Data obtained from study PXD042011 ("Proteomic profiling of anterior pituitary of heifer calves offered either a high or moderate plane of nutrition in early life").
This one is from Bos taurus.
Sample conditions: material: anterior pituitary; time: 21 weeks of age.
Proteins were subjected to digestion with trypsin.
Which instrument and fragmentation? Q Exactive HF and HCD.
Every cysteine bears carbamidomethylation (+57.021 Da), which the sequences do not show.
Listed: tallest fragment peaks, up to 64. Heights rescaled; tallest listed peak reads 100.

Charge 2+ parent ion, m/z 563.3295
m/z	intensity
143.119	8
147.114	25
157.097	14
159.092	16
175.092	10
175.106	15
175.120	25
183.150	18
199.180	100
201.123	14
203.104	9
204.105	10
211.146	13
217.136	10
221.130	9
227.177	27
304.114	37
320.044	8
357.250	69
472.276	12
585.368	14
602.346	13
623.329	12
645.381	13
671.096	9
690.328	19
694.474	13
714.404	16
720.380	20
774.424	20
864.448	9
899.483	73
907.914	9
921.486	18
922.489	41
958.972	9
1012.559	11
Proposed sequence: LLGQEIDPLK [99%]
PTMs: none; Calculated monoisotopic mass: 1124.6441 Da; Precursor mass error: +0.3 ppm; Explained intensity: 49%; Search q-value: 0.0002; Order taken from the database: G3-Q4, P8-L9
Peaks accounted for: 147.114 is y1 | 183.150 is int. PL-CO | 199.180 is a2 | 211.146 is int. PL | 227.177 is b2 | 357.250 is y3 | 472.276 is y4 | 585.368 is y5 | 714.404 is y6 | 899.483 is y8 | 1012.559 is y9